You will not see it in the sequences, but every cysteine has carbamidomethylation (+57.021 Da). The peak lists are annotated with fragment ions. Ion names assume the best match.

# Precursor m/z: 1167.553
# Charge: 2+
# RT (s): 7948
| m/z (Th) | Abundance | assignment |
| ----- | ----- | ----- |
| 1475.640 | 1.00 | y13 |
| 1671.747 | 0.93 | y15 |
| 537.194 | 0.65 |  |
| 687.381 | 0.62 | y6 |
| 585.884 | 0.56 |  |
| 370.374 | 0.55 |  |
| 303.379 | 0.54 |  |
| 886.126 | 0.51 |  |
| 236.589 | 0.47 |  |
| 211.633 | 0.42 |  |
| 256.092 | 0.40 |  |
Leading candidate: VYLTWPVPNCAEGCPGSWIK (prob. 0.60)
Precursor neutral mass: 2333.091 Da

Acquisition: Organism(s): Homo sapiens. Sample conditions: material: retinal pigment epithelium, organelle-enriched fraction; clinical group: no AMD (Minnesota Grading System stage 1). The proteins had been digested by trypsin. Mass spectrometer: Orbitrap Fusion Lumos.